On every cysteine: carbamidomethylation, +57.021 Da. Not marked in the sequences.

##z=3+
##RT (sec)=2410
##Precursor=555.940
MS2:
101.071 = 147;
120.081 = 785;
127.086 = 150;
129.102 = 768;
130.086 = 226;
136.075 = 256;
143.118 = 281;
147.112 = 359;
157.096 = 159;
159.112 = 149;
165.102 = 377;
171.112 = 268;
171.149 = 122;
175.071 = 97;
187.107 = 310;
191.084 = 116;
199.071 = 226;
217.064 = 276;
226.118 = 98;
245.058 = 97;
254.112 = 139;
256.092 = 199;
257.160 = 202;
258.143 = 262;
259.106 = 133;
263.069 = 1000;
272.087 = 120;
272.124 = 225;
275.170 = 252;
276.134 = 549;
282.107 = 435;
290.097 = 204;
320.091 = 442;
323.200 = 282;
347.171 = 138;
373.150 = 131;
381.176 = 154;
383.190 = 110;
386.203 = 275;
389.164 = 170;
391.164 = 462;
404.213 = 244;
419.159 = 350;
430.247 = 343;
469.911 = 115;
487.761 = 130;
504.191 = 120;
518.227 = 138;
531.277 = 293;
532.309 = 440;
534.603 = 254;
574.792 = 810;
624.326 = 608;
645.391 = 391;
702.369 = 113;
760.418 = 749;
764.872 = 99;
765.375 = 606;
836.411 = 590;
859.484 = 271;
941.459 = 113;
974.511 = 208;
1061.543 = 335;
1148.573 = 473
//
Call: M[+15.9949]DGVVSSDVDIKEQK
Probability correct: 99%
Alternatives: none found
PTMs: oxidation on M1
Elemental formula: C68H116N18O28S
Monoisotopic mass: 1664.7927 Da
Matched intensity: 67%
Bond coverage: 13 of 14
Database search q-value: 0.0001
Measured neutral mass: 1664.798 Da
Residues the ladder does not order: M1-D2
Peak labels: 101.07 = imm. Q | 129.10 = y(1)-18 | 130.09 = y(1)-17 | 147.11 = y(1) | 157.10 = int. GV | 159.11 = int. VS-28 | 175.07 = int. SS | 187.11 = int. VS | 199.07 = b(2)-64 | 245.06 = b(2)-18 | 256.09 = b(3)-64 | 257.16 = y(2)-18 | 258.14 = y(2)-17 | 263.07 = b(2) | 272.09 = int. SSD-18 | 272.12 = int. DGV | 275.17 = y(2) | 290.10 = int. SSD | 320.09 = b(3) | 323.20 = y(5)^2+ | 386.20 = y(3)-18 | 389.16 = int. VSSD | 391.16 = a(4) | 404.21 = y(3) | 419.16 = b(4) | 430.25 = y(7)^2+ | 487.76 = y(8)^2+ | 518.23 = b(5) | 531.28 = y(9)^2+ | 532.31 = y(4) | 534.60 = parent-64^3+ | 574.79 = y(10)^2+ | 624.33 = y(11)^2+ | 645.39 = y(5) | 702.37 = y(13)^2+ | 760.42 = y(6) | 859.48 = y(7) | 974.51 = y(8) | 1061.54 = y(9) | 1148.57 = y(10)

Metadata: Species of origin: Marchantia polymorpha. Sample details: run type: fraction series; material: thallus with rhizoids; pooled conditions: Tak-1, Tak-2, Mpfer-1, Mpmri-1; extract: strong cation exchange fractionation; fraction: SCX fraction 5. Cleavage enzyme: trypsin. Precursors were fragmented using HCD; instrument: Q Exactive Plus.